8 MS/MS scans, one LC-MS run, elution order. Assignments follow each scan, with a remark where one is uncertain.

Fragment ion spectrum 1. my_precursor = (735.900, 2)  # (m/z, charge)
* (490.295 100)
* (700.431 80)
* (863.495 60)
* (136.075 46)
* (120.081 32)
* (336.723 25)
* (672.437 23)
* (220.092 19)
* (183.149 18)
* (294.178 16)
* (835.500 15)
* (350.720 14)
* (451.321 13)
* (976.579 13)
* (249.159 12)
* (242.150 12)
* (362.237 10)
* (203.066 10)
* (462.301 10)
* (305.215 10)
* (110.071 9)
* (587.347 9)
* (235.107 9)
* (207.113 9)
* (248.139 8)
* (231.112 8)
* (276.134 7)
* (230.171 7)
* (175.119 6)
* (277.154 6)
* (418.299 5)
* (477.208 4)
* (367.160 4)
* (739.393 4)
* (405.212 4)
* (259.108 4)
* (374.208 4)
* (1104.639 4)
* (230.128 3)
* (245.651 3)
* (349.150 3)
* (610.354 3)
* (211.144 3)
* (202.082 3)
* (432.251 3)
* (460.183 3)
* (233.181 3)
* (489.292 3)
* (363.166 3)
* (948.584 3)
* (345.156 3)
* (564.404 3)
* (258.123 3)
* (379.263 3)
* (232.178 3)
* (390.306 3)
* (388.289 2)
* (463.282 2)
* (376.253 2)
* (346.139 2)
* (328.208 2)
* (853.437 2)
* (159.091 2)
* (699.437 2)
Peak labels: 220.092 -> y2, 367.160 -> y3, 362.237 -> b1, 490.295 -> b2, 587.347 -> b3, 700.431 -> b4, 863.495 -> b5, 976.579 -> b6, 1104.639 -> b7, 202.082 -> y2-H2O, 203.066 -> y2-NH3, 349.150 -> y3-H2O, 477.208 -> y4-H2O, 462.301 -> a2, 672.437 -> a4, 835.500 -> a5, 948.584 -> a6, 183.149 -> internal-PI-CO, 207.113 -> internal-FS-CO, 211.144 -> internal-PI, 235.107 -> internal-FS, 242.150 -> internal-IQ, 248.139 -> internal-QF-CO, 249.159 -> internal-IY-CO, 276.134 -> internal-QF, 277.154 -> internal-IY, 345.156 -> internal-QFS-H2O, 363.166 -> internal-QFS, 374.208 -> internal-PIY, 405.212 -> internal-YIQ, 120.081 -> immonium F, 136.075 -> immonium Y, 305.215 -> tag ion
Interpretation: [TMTpro]-GQPIYIQFSN
How sure: 0.99
Modified residues: a TMTpro tag on the N-terminus
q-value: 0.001
From protein: Polypyrimidine tract-binding protein 1 (PTBP1, P26599)
Location: 123-132

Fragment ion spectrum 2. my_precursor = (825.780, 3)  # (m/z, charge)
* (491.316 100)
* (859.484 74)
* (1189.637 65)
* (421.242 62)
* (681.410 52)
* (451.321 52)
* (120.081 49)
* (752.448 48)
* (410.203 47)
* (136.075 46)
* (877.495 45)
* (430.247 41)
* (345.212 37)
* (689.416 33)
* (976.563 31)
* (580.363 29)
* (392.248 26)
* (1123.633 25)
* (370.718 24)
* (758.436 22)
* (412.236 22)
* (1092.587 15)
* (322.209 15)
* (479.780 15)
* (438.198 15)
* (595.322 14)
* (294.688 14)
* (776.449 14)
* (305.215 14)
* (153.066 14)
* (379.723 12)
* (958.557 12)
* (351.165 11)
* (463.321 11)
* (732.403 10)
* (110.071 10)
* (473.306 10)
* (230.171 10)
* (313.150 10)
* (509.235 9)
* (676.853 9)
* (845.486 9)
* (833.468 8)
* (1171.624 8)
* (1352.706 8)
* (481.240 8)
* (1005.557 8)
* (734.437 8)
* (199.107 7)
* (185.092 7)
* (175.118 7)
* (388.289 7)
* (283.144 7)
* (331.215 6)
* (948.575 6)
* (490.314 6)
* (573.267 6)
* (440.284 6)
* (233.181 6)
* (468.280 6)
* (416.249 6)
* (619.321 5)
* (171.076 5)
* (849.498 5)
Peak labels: 451.321 -> y1, 580.363 -> y2, 681.410 -> y3, 752.448 -> y4, 1005.557 -> y7, 1092.587 -> y8, 1189.637 -> y9, 595.322 -> y9++, 1352.706 -> y10, 676.853 -> y10++, 392.248 -> b1, 491.316 -> b2, 689.416 -> b4, 776.449 -> b5, 877.495 -> b6, 976.563 -> b7, 1123.633 -> b8, 734.437 -> y4-H2O, 1171.624 -> y9-H2O, 473.306 -> b2-H2O, 758.436 -> b5-H2O, 859.484 -> b6-H2O, 958.557 -> b7-H2O, 463.321 -> a2, 849.498 -> a6, 948.575 -> a7, 185.092 -> internal-PS, 199.107 -> internal-PT, 438.198 -> internal-PSD[Dehydrated]GV, 509.235 -> internal-PSD[Dehydrated]GVA, 120.081 -> immonium F, 136.075 -> immonium Y, 305.215 -> tag ion
Interpretation: [TMTpro]-SVPTSTVFYPSD[Dehydrated]GVATEK[TMTpro]
How sure: 0.70
Alternatives: [TMTpro]-SVPTSTVFYPS[Dehydrated]DGVATEK[TMTpro] (confidence 0.20); anything else (confidence 0.10)
The fragments leave the site open.
From protein: Transketolase (TKT, P29401)
Location: 439-456

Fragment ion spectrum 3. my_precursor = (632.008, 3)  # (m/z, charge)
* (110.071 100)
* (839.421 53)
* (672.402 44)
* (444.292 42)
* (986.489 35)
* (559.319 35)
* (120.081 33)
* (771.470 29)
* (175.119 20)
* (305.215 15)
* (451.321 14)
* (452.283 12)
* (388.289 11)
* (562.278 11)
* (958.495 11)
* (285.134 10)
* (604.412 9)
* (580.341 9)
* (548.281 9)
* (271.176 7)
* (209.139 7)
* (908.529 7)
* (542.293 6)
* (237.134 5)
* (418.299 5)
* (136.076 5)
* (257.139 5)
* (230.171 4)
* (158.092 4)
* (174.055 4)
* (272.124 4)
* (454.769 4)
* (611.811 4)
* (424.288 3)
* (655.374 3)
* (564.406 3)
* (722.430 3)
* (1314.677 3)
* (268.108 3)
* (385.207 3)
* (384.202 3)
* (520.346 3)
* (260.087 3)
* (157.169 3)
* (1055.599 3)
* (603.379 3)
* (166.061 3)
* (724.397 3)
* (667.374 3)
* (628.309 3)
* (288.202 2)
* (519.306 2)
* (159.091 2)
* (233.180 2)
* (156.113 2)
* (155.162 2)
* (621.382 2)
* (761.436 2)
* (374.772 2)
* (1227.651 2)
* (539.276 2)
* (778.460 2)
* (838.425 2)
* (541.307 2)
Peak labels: 175.119 -> y1, 288.202 -> y2, 444.292 -> y4, 559.319 -> y5, 672.402 -> y6, 771.470 -> y7, 908.529 -> y8, 454.769 -> y8++, 1055.599 -> y9, 1227.651 -> y11, 1314.677 -> y12, 452.283 -> b1, 580.341 -> b2, 667.374 -> b3, 724.397 -> b4, 839.421 -> b5, 986.489 -> b6, 562.278 -> b7++, 611.811 -> b8++, 158.092 -> y1-NH3, 271.176 -> y2-NH3, 542.293 -> y5-NH3, 655.374 -> y6-NH3, 424.288 -> a1, 958.495 -> a6, 209.139 -> internal-HV-CO, 237.134 -> internal-HV, 257.139 -> internal-FH-CO, 260.087 -> internal-SGD, 272.124 -> internal-N[Deamidated]GV, 285.134 -> internal-FH, 384.202 -> internal-FHV, 385.207 -> internal-VIN[Deamidated]G, 110.071 -> immonium H, 120.081 -> immonium F, 305.215 -> tag ion
Interpretation: [TMTpro]-FQSGDFHVIN[Deamidated]GVLR
How sure: 0.99
Modified residues: a TMTpro tag on the N-terminus and deamidation on N10
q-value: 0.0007
From protein: Exportin-2 (CSE1L, P55060)
Location: 138-151

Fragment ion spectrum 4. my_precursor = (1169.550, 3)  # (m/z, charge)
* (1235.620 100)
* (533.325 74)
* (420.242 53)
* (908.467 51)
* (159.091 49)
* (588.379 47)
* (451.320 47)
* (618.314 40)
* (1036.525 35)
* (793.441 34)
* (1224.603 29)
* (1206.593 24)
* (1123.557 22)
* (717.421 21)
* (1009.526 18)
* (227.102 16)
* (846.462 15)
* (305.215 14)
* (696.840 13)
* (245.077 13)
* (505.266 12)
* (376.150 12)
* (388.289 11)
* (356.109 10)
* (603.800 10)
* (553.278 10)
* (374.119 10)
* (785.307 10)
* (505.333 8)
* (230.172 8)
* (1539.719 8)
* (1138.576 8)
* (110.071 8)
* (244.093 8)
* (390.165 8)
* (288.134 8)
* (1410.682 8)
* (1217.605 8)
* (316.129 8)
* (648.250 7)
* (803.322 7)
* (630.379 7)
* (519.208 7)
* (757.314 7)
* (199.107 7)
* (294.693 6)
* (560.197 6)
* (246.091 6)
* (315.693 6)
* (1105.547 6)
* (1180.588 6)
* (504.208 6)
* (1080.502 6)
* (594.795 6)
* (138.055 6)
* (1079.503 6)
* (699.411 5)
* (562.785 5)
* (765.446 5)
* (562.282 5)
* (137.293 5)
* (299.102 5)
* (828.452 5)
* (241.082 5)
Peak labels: 451.320 -> y1, 588.379 -> y2, 294.693 -> y2++, 717.421 -> y3, 846.462 -> y4, 1009.526 -> y5, 505.266 -> y5++, 1138.576 -> y6, 1235.620 -> y7, 618.314 -> y7++, 420.242 -> b1, 533.325 -> b2, 630.379 -> b3, 793.441 -> b4, 908.467 -> b5, 1036.525 -> b6, 1123.557 -> b7, 1224.603 -> b8, 1410.682 -> b9, 1539.719 -> b10, 699.411 -> y3-H2O, 828.452 -> y4-H2O, 1217.605 -> y7-H2O, 1105.547 -> b7-H2O, 1206.593 -> b8-H2O, 505.333 -> a2, 765.446 -> a4, 199.107 -> internal-PE-CO, 227.102 -> internal-PE, 244.093 -> internal-DQ, 245.077 -> internal-ED, 246.091 -> internal-MN, 288.134 -> internal-TW, 316.129 -> internal-WE, 356.109 -> internal-EED-H2O, 374.119 -> internal-EED, 376.150 -> internal-PYD, 390.165 -> internal-PEY, 504.208 -> internal-PYDQ, 519.208 -> internal-PEYE, 560.197 -> internal-WEED, 648.250 -> internal-PEYEE, 785.307 -> internal-PEYEEH, 110.071 -> immonium H, 159.091 -> immonium W, 305.215 -> tag ion
Interpretation: [TMTpro]-DLPYDQSTWEEDEMNIPEYEEHK[TMTpro] isolated at M+1
How sure: 0.98
Modified residues: a TMTpro tag on the N-terminus and a TMTpro tag on K23
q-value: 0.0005
From protein: Chromodomain-helicase-DNA-binding protein 3 (CHD3, Q12873)
Location: 655-677

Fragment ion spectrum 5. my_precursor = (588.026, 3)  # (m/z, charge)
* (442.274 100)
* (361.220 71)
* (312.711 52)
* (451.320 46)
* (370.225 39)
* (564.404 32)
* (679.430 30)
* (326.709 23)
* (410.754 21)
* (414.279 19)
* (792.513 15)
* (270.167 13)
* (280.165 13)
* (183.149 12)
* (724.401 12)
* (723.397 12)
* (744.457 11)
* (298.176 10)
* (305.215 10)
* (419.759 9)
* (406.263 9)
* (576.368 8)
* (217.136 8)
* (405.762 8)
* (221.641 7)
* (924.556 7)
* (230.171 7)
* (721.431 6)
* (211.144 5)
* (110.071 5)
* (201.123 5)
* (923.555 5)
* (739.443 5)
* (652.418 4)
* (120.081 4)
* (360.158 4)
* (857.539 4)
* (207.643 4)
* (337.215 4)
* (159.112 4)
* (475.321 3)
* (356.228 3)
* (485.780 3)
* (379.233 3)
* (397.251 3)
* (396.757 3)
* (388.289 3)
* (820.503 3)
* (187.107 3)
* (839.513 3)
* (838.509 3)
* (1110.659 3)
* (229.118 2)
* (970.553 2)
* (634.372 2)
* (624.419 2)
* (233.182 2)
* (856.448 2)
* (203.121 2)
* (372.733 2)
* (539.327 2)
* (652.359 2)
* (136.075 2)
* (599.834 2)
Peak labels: 451.320 -> y1, 564.404 -> y2, 679.430 -> y3, 792.513 -> y4, 396.757 -> y4++, 923.555 -> y5, 442.274 -> b1, 221.641 -> b1++, 539.327 -> b2, 270.167 -> b2++, 326.709 -> b3++, 739.443 -> b4, 370.225 -> b4++, 838.509 -> b5, 419.759 -> b5++, 721.431 -> b4-H2O, 361.220 -> b4-H2O++, 820.503 -> b5-H2O, 410.754 -> b5-H2O++, 414.279 -> a1, 624.419 -> a3, 159.112 -> internal-SV-CO, 183.149 -> internal-PL-CO, 187.107 -> internal-SV, 201.123 -> internal-LS, 211.144 -> internal-PL, 229.118 -> internal-LD, 280.165 -> internal-PLS-H2O, 298.176 -> internal-PLS, 360.158 -> internal-MLD, 110.071 -> immonium H, 305.215 -> tag ion, 839.513 -> b5 13C, 924.556 -> y5 13C
Interpretation: [TMTpro]-HPLSVMLDLK[TMTpro] isolated at M+1
How sure: 0.99
Modified residues: a TMTpro tag on the N-terminus and a TMTpro tag on K10
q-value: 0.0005
From protein: THO complex subunit 5 (THOC5, Q13769)
Location: 344-353

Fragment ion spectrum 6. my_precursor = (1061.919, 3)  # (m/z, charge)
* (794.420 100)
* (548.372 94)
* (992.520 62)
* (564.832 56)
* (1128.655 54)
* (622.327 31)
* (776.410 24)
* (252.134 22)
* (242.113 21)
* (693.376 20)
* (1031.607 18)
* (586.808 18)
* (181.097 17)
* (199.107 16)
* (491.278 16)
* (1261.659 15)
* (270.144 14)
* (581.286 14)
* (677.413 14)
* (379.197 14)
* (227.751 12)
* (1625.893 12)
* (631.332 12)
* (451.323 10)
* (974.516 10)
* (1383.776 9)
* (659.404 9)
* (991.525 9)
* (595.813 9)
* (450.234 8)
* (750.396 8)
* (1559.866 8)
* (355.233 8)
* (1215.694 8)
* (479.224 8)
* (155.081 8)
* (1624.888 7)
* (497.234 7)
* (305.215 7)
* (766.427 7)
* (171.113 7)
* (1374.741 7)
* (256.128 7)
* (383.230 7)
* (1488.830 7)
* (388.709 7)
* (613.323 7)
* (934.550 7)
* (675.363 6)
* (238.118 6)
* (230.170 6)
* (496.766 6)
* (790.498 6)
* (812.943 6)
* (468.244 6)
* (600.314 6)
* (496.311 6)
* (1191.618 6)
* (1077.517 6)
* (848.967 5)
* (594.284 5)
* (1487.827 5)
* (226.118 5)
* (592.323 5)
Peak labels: 451.323 -> y1, 548.372 -> y2, 677.413 -> y3, 790.498 -> y4, 934.550 -> y6, 1031.607 -> y7, 1128.655 -> y8, 564.832 -> y8++, 1215.694 -> y9, 1383.776 -> y11, 1624.888 -> y14, 812.943 -> y14++, 491.278 -> b2, 592.323 -> b3, 693.376 -> b4, 794.420 -> b5, 992.520 -> b7, 1261.659 -> b10, 1374.741 -> b11, 1487.827 -> b12, 659.404 -> y3-H2O, 675.363 -> b4-H2O, 776.410 -> b5-H2O, 974.516 -> b7-H2O, 766.427 -> a5, 155.081 -> internal-PG, 171.113 -> internal-TP-CO, 181.097 -> internal-TP-H2O, 199.107 -> internal-TP, 226.118 -> internal-APG, 238.118 -> internal-SPA-H2O, 242.113 -> internal-PGS, 252.134 -> internal-PPG, 256.128 -> internal-SPA, 270.144 -> internal-PTA, 383.230 -> internal-PTAI, 450.234 -> internal-PASPP, 468.244 -> internal-PTPTA, 496.311 -> internal-PTAIL, 497.234 -> internal-PGSPAS, 305.215 -> tag ion, 1488.830 -> b12 13C, 1625.893 -> y14 13C
Interpretation: [TMTpro]-ADTTTPTPTAILAPGSPASPPGSLEPK[TMTpro] isolated at M+1
How sure: 0.99
Modified residues: a TMTpro tag on the N-terminus and a TMTpro tag on K27
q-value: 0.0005
From protein: Bromodomain-containing protein 2 (BRD2, P25440)
Location: 283-309

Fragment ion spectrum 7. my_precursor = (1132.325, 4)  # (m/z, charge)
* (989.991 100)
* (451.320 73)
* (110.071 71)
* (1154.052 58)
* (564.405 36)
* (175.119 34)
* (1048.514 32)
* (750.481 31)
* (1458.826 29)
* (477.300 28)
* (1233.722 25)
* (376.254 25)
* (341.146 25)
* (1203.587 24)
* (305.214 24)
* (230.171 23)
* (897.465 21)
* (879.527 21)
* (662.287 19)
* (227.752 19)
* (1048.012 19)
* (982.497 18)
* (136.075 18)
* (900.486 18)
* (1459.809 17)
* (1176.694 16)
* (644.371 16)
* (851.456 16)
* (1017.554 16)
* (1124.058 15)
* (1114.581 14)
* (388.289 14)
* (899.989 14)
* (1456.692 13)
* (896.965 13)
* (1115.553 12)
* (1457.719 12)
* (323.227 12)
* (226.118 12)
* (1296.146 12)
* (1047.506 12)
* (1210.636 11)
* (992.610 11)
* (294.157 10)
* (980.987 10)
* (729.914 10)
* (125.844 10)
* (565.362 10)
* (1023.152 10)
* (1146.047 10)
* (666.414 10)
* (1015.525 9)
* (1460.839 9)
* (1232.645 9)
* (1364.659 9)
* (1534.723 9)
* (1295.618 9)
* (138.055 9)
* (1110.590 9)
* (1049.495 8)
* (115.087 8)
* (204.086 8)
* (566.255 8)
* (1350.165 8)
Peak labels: 451.320 -> y1, 564.405 -> y2, 750.481 -> y3, 879.527 -> y4, 992.610 -> y5, 1176.694 -> y7, 1233.722 -> y8, 1458.826 -> y10, 729.914 -> y10++, 899.989 -> y13++, 376.254 -> b1, 477.300 -> b2, 851.456 -> b5, 1210.636 -> b8, 896.965 -> b13++, 982.497 -> b15++, 1048.012 -> b16++, 1154.052 -> b18++, 1203.587 -> b19++, 1295.618 -> b21++, 1023.152 -> b25+++, 226.118 -> internal-PQ, 341.146 -> internal-PQD, 566.255 -> internal-PQDPQ, 662.287 -> internal-PSHPQD, 110.071 -> immonium H, 136.075 -> immonium Y, 305.214 -> tag ion, 897.465 -> b13++ 13C, 900.486 -> y13++ 13C, 1048.514 -> b16++ 13C
Interpretation: [TMTpro]-ATPYNYPVPVRDDGNMPDVPSHPQDPQGPSLEWLK[TMTpro] isolated at M+1
How sure: 0.85
Alternatives: [TMTpro]-ATPYNYPVPVRDDGNMPDVPSHPQ[Deamidated]DPQGPSLEWLK[TMTpro] (confidence 0.10)
Either deamidation, or the instrument picked a heavier isotope.
Modified residues: a TMTpro tag on the N-terminus and a TMTpro tag on K35
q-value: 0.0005
From protein: NADH dehydrogenase [ubiquinone] 1 alpha subcomplex subunit 3 (NDUFA3, O95167)
Location: 48-82

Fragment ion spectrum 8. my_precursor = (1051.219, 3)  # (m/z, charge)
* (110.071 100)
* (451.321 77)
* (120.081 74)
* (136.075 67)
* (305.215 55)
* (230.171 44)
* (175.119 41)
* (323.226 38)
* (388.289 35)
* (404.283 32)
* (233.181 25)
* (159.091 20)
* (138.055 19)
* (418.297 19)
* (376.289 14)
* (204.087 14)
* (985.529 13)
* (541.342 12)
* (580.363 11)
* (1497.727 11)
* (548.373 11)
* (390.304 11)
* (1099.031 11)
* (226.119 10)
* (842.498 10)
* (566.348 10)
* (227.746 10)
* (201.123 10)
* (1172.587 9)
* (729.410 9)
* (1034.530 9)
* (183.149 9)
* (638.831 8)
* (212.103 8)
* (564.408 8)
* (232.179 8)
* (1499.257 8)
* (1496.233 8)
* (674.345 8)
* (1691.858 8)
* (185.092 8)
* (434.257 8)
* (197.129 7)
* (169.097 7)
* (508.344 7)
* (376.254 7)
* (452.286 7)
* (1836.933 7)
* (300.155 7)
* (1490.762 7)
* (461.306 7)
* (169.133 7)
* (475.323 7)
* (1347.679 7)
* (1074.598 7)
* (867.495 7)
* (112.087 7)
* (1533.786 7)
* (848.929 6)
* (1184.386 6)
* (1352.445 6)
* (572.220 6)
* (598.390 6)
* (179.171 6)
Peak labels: 451.321 -> y1, 566.348 -> y2, 729.410 -> y3, 842.498 -> y4, 1691.858 -> y11, 404.283 -> b1, 541.342 -> b2, 985.529 -> b6, 638.831 -> b8++, 1347.679 -> b9, 674.345 -> b9++, 848.929 -> b12++, 1099.031 -> b16++, 376.289 -> a1, 110.071 -> immonium H, 136.075 -> immonium Y, 159.091 -> immonium W, 305.215 -> tag ion
Interpretation: [TMTpro]-VHTVEDYQAIVDAEWNILYDK[TMTpro] + a sodium ion in place of a proton (+21.982 Da) (site open)
How sure: 0.90
From protein: T-complex protein 1 subunit eta (CCT7, Q99832)
Location: 257-277

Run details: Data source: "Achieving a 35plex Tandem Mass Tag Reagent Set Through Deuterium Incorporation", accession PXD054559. The sample analysed here came from Homo sapiens. Sample details: material: cells. Proteins were cut into peptides with trypsin. Precursors were fragmented using HCD.